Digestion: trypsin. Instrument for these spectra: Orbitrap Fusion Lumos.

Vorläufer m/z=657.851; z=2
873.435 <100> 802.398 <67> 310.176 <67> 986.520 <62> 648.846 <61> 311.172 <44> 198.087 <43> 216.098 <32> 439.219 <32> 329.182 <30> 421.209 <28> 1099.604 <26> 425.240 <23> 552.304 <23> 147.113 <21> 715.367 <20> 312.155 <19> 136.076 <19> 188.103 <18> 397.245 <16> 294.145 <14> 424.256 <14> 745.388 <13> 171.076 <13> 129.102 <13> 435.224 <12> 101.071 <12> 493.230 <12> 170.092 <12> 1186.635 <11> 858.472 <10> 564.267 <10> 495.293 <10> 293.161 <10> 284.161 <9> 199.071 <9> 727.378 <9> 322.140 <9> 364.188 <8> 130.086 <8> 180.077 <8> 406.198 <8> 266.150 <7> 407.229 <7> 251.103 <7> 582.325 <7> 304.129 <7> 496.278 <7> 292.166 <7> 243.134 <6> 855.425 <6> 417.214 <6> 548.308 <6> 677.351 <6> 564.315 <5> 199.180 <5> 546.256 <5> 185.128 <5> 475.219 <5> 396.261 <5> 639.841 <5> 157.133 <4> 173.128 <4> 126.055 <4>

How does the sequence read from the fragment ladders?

The precursor has m/z 657.851 and charge 2+, which gives a neutral mass of 1313.687 Da.

y ladder from the C-terminus, baseline water + proton = 19.018:
y1 147.113: +128.095 = K
y2 310.176: +163.063 = Y
y3 439.219: +129.043 = E
y4 552.304: +113.085 = L/I
y5 715.367: +163.063 = Y
y6 802.398: +87.031 = S
y7 873.435: +71.037 = A
y8 986.520: +113.085 = L/I
y9 1099.604: +113.084 = L/I
y10 1186.635: +87.031 = S
How far from the last y ion to MH+? 128.06 = Q

b-ion series, N-terminus onward, starting at 1.007 (a proton):
b2 216.098: +215.091 = perhaps N + T, or Q + S (order unknown)
b3 329.182: +113.084 = L/I

Matched peptide: QSILASYIEYK. Calculated mass: 1313.687 Da. Caveat: nothing in these steps tells L from I.

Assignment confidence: very high
What each peak is: a1 101.071, y1-H2O 129.102, y1-NH3 130.086, imm. Y 136.076, y1 147.113, internal LA-CO 157.133, internal LA 185.128, a2 188.103, b2-H2O 198.087, b2-NH3 199.071, b2 216.098, internal IE 243.134, internal SY 251.103, y2-H2O 292.166, internal ASY-H2O 304.129, y2 310.176, b3-H2O 311.172, b3-NH3 312.155, internal ASY 322.140, b3 329.182, internal SYI 364.188, internal YIE 406.198, y3-H2O 421.209, b4-H2O 424.256, b4-NH3 425.240, internal LASY 435.224, y3 439.219, internal SYIE 493.230, b5-H2O 495.293, b5-NH3 496.278, y4 552.304, b6-H2O 582.325, precursor-H2O++ 648.846, y5 715.367, b7-H2O 745.388, y6 802.398, y7-H2O 855.425, b8-H2O 858.472, y7 873.435, y8 986.520, y9 1099.604, y10 1186.635